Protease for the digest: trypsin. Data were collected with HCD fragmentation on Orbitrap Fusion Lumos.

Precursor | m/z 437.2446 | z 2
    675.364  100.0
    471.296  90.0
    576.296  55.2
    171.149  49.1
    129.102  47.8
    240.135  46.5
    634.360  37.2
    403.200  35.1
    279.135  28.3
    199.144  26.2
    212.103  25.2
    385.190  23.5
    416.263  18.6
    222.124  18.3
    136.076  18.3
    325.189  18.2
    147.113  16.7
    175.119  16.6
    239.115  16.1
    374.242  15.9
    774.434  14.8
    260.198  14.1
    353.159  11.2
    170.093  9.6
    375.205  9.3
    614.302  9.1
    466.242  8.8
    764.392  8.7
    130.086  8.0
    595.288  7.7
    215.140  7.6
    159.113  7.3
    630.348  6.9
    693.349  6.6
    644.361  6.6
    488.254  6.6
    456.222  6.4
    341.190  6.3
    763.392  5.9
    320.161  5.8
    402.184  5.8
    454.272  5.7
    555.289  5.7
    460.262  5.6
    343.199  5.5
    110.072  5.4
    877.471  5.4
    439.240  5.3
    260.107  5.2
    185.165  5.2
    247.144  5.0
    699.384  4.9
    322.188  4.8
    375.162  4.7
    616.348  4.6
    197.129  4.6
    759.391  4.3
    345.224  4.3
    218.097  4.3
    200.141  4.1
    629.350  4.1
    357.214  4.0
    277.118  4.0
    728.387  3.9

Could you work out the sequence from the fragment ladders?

With m/z 437.2446 and charge 2+, the precursor has a neutral mass of 872.475 Da.

Start at 19.018 (water plus a proton) and follow the y series from the C-terminus:
y1 147.113: +128.095 = K
y2 260.198: +113.085 = L/I
y3 374.242: +114.044 = N
y4 471.296: +97.054 = P
y5 634.360: +163.064 = Y
From the last y ion to the intact peptide (MH+): 239.12 = an unread stretch

Here is the b series, read from the N-terminus and starting from a proton (1.007):
b ion 240.135: +239.128 = an unread stretch
b ion 403.200: +163.065 = Y
b ion 614.302: +211.102 = perhaps N + P (order unknown)
Mass difference, last b ion to MH+ minus H2O: 241.17 = perhaps K + L/I (order unknown)

So far the sequence reads [239.128]YPNLK, with masses in place of the unread parts. L = Leu or Ile.

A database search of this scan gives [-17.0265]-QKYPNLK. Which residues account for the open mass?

[-17.0265]-QK accounts for the 239.128 gap (calc. 239.127).
Its calculated mass is 872.476 Da, and the precursor gives 872.475.

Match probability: 99%
Labelled peaks:
y1-H2O	129.10
y1-NH3	130.09
Y immonium	136.08
y1	147.11
b2-H2O	222.12
b2	240.14
y2	260.20
int PNL	325.19
y3-NH3	357.21
y3	374.24
a3	375.21
b3-H2O	385.19
b3	403.20
y4-NH3	454.27
y4	471.30
int YPNL	488.25
b5	614.30
y5	634.36